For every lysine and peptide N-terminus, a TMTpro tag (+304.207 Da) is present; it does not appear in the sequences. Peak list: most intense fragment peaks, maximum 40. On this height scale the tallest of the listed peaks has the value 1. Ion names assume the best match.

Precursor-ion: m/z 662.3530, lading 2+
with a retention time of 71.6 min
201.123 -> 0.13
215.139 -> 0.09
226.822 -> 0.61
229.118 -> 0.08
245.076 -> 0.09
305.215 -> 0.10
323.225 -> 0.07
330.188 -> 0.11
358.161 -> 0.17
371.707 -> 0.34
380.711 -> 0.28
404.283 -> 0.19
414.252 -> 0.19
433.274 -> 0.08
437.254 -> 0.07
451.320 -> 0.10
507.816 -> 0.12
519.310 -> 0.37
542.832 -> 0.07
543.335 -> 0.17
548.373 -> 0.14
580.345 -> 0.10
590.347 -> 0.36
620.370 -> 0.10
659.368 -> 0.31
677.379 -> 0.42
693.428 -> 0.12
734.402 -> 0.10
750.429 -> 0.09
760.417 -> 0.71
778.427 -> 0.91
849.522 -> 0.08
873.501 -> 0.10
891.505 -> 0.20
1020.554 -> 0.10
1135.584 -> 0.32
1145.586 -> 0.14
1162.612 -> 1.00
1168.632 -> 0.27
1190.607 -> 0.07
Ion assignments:
* 404.283 = b1 +V
* 519.310 = b2 +D
* 590.347 = b3 +A
* 677.379 = b4 +S
* 778.427 = b5 +T
* 891.505 = b6 +L
* 1020.554 = b7 +E
* 1135.584 = b8 +D
* 659.368 = b4-H2O
* 760.417 = b5-H2O
* 873.501 = b6-H2O
* 750.429 = a5
* 201.123 = int DL-CO
* 215.139 = int TL
* 229.118 = int DL
* 245.076 = int ED
* 358.161 = int LED
* 305.215 = whole tag
Sequence: VDASTLEDLG, 99%
Mods: only the fixed ones
Calculated monoisotopic mass: 1322.6890 Da
Precursor error: +1.8 ppm
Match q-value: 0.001
Protein match: TIGR00374 family protein (Bd2942, Q6MJ43)
Neutral mass: 1322.691 Da

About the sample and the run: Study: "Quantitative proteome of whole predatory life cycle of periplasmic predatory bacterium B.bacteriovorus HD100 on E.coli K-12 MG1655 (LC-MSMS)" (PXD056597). The sample was obtained from Bdellovibrio bacteriovorus HD100. The sample: strain: HD100 and K-12 MG1655; material: cell pellet; genotype: wild type; medium: Ca/HEPES buffer. Cleavage enzyme: trypsin. The mass spectrometer was Orbitrap Fusion Lumos.